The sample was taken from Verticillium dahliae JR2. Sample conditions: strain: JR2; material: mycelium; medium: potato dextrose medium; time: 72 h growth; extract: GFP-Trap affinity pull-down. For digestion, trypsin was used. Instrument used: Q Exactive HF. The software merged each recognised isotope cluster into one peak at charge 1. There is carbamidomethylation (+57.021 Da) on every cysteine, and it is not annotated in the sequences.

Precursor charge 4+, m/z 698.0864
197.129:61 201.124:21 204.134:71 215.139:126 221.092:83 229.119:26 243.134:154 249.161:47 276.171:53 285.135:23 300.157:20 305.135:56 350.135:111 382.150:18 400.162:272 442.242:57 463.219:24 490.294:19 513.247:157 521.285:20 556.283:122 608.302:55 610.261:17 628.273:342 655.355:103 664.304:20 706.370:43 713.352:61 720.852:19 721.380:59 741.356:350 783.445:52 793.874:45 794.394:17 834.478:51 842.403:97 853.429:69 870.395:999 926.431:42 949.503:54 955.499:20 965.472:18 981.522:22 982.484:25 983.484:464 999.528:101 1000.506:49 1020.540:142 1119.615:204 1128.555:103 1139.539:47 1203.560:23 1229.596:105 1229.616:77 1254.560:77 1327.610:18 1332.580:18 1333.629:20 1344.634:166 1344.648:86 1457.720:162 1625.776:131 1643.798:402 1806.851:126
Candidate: DFHLDLELYGEIDTEESKVNHTGK - 99%
Modified residues: none
Share of listed intensity explained: 78%
Backbone bonds with an ion: 18 of 23
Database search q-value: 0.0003
Protein match: CS domain-containing protein (BJF96_g276, A0A2J8CMA8)
Protein positions: 61-84
Species: Verticillium dahliae
Precursor neutral mass: 2788.316 Da
Stretches of unproven order: D1-H3, E16-S17, H21-T22, G23-K24
Interpreted peaks:
mz,ion
204.13,y2
442.24,y4
556.28,y5
655.36,y6
783.45,y7
999.53,y9
1128.56,y10
1229.62,y11
1344.63,y12
1457.72,y13
793.87,y14++
1643.80,y15
1806.85,y16
400.16,b3
513.25,b4
628.27,b5
741.36,b6
870.40,b7
983.48,b8
1203.56,b10
981.52,y9-H2O
982.48,y9-NH3
1327.61,y12-NH3
664.30,y12-NH3++
720.85,y13-NH3++
1625.78,y15-H2O
382.15,b3-H2O
610.26,b5-H2O
965.47,b8-H2O
842.40,a7
201.12,int. LD-CO
215.14,int. LE-CO
221.09,int. YG
229.12,int. LD
243.13,int. LE
285.14,int. FH
300.16,int. GEI
350.14,int. YGE
463.22,int. ELYG